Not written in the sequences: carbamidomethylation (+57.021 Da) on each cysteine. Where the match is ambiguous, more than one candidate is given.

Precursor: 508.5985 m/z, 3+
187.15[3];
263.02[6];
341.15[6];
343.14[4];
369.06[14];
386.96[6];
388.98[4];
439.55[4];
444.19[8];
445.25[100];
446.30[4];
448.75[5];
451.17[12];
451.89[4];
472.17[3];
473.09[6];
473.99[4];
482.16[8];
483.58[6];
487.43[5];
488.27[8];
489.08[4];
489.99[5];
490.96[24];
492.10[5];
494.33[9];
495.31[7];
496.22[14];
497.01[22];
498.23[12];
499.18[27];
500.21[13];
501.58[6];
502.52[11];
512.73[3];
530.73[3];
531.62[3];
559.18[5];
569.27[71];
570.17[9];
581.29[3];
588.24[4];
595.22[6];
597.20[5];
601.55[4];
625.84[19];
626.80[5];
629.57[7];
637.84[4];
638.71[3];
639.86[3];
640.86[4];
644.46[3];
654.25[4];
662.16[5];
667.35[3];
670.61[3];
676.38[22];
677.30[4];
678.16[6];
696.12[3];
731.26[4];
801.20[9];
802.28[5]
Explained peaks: 369.06 y3, 597.20 y5, 569.27 y10++, 625.84 y11++, 676.38 y12++, 451.17 y12+++, 445.25 y12-H2O+++, 482.16 b5-H2O, 502.52 p-H2O+++
ID: GDTLLQEAVVEGHR
Confidence: almost certain
Monoisotopic mass: 1522.7740 Da; Explained intensity: 43%; Protein match: Actin-interacting protein 1-2 (KP509_03G102300, A0A8T2V6Q8); Residues: 480-493; Measured neutral mass: 1522.774 Da; Stretches of unproven order: G1-D2, L5-V9, V10-E11, G12-R14

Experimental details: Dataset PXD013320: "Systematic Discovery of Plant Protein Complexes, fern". The material is from Ceratopteris richardii. Recorded for this sample: run type: fraction series; material: frond extract; extract: native extract, size exclusion chromatography. The protease here was trypsin. Data acquired on Orbitrap Fusion. Fragment tolerance: 0.5 m/z.